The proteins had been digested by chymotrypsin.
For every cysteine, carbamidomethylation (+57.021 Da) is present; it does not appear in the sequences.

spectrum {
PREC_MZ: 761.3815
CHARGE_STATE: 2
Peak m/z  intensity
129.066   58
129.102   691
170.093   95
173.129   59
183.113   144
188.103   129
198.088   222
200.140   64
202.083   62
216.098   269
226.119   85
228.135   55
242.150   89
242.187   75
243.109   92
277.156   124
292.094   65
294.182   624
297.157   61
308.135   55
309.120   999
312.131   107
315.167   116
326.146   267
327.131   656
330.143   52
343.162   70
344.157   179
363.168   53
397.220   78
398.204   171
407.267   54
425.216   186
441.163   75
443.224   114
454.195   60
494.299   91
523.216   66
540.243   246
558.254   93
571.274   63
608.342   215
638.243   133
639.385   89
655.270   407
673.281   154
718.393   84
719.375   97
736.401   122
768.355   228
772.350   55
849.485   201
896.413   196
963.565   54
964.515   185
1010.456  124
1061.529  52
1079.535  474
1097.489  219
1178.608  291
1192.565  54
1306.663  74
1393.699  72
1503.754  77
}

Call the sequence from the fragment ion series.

Precursor m/z 761.3815, charge 2+, neutral mass 1520.748 Da.

y series, read from the C-terminus, starting from water plus a proton (19.018):
y2 294.182: +275.164 = maybe F + K; order not shown
y3 407.267: +113.085 = L/I
y4 494.299: +87.032 = S
y5 608.342: +114.043 = N
y6 736.401: +128.059 = Q
y7 849.485: +113.084 = L/I
y8 964.515: +115.030 = D
y9 1079.535: +115.020 = D
y10 1178.608: +99.073 = V
y11 1306.663: +128.055 = Q
y12 1393.699: +87.036 = S
Step from the last y ion to MH+: 128.06 = Q

Start at 1.007 (a proton) and follow the b series from the N-terminus:
b2 216.098: +215.091 = maybe N + T, or Q + S; order not shown
b3 344.157: +128.059 = Q
b4 443.224: +99.067 = V
b5 558.254: +115.030 = D
b6 673.281: +115.027 = D

Partial sequence: QSQVDDLQNSL(275.164 Da). I and L are not distinguished.

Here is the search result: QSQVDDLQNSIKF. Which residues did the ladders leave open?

KF weighs 275.163, for the gap of 275.164.
Calculated mass 1520.747 Da; observed 1520.748 Da.

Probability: 99%
Ion assignments: y_2 at 294.18, y_3 at 407.27, y_4 at 494.30, y_5 at 608.34, y_6 at 736.40, y_7 at 849.49, y_8 at 964.52, y_9 at 1079.54, y_10 at 1178.61, y_11 at 1306.66, y_12 at 1393.70, b_2 at 216.10, b_3 at 344.16, b_4 at 443.22, b_5 at 558.25, b_6 at 673.28, y_2-NH3 at 277.16, y_6-H2O at 718.39, y_6-NH3 at 719.38, y_9-H2O at 1061.53, b_2-H2O at 198.09, b_3-H2O at 326.15, b_3-NH3 at 327.13, b_4-H2O at 425.22, b_5-H2O at 540.24, b_6-H2O at 655.27, b_7-H2O at 768.36, b_8-H2O at 896.41, b_9-H2O at 1010.46, b_10-H2O at 1097.49, a_2 at 188.10, QV-CO internal at 200.14, NS internal at 202.08, QV internal at 228.14, LQ internal at 242.15, IK internal at 242.19, QN internal at 243.11, SQV-H2O internal at 297.16, QNS-H2O internal at 312.13, SQV internal at 315.17, QNS internal at 330.14, QVD internal at 343.16